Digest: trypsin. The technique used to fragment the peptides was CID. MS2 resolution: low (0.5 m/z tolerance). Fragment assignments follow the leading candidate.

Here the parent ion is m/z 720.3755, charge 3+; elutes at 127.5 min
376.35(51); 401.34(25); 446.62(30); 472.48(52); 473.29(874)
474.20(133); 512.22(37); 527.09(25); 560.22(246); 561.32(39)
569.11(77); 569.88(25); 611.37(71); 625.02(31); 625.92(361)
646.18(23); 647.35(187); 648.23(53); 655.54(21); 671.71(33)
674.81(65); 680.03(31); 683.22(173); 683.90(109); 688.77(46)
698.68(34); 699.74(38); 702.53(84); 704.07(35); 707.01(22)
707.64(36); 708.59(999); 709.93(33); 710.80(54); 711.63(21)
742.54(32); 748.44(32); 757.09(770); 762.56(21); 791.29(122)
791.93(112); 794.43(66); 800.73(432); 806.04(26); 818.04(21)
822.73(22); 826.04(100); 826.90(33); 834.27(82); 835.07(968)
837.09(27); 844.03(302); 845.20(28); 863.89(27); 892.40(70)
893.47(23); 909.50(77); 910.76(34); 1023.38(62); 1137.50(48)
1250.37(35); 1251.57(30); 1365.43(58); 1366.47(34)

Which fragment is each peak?
- y1 +K(+229.16), 376.35
- y2 +P, 473.29
- y4 +SS, 647.35
- y5 +F, 794.43
- y6 +D, 909.50
- b7, 1023.38
- b8 +N, 1137.50
- b9++ +L, 625.92
- b10++ +D, 683.22
- b11++ +F, 757.09
- b12++ +S, 800.73
- b13++ +S, 844.03
- b12-H2O++, 791.29
- b13-H2O++, 835.07
- y3 or b8-H2O++, 560.22
- y2 M+1, 474.20
- y4 M+1, 648.23

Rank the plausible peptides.
(+229.16)-SPLSDYMNLDFSSPK(+229.16) [near certain]

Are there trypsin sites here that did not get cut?
It has none.

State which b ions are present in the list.
b7, b8, b9, b10, b11, b12 and b13.